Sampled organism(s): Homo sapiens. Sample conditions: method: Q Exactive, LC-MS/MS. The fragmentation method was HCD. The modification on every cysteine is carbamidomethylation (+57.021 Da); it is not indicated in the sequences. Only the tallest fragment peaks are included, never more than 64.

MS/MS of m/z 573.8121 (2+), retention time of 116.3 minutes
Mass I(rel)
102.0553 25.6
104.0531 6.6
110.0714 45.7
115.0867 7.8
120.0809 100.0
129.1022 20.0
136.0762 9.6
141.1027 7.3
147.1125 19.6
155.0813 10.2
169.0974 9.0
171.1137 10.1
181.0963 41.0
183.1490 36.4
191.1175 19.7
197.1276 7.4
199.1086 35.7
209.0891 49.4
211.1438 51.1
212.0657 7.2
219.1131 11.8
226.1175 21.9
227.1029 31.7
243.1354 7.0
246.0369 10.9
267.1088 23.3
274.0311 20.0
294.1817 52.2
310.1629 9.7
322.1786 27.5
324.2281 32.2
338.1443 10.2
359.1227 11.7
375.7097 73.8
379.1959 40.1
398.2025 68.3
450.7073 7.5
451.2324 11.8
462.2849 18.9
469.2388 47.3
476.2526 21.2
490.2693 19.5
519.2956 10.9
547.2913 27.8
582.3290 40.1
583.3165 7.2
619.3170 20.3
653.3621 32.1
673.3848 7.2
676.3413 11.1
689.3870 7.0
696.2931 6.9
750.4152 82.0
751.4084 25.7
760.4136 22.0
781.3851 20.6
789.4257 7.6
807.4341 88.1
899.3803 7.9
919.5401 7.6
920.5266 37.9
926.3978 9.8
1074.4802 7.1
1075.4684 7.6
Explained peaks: y3 +HEL at 398.2025 | y4 +A at 469.2388 | y5 +L at 582.3290 | y6 +A at 653.3621 | y7 +P at 750.4152 | y7^2 at 375.7097 | y8 +G at 807.4341 | y9 +L at 920.5266 | b2 +EP at 227.1029 | y2-H2O at 243.1354 | y4-H2O at 451.2324 | y8-H2O at 789.4257 | b2-H2O at 209.0891 | b3-H2O at 322.1786 | b4-H2O at 379.1959 | b5-H2O at 476.2526 | b6-H2O at 547.2913 | a1 at 102.0553 | a2 at 199.1086 | PA-CO internal at 141.1027 | GP internal at 155.0813 | PA internal at 169.0974 | LG internal at 171.1137 | PL-CO internal at 183.1490 | PL internal at 211.1438 | GPA internal at 226.1175 | HE internal at 267.1088 | AHE internal at 338.1443 | PALAHE internal at 619.3170 | imm. H at 110.0714
Suggested sequence: EPLGPALAHEL
Estimated confidence: 0.99
Formula: C52H83N13O16 | Intensity explained: 63% | Neutral mass: 1145.610 Da | Stretches of unproven order: E1-P2, H9-L11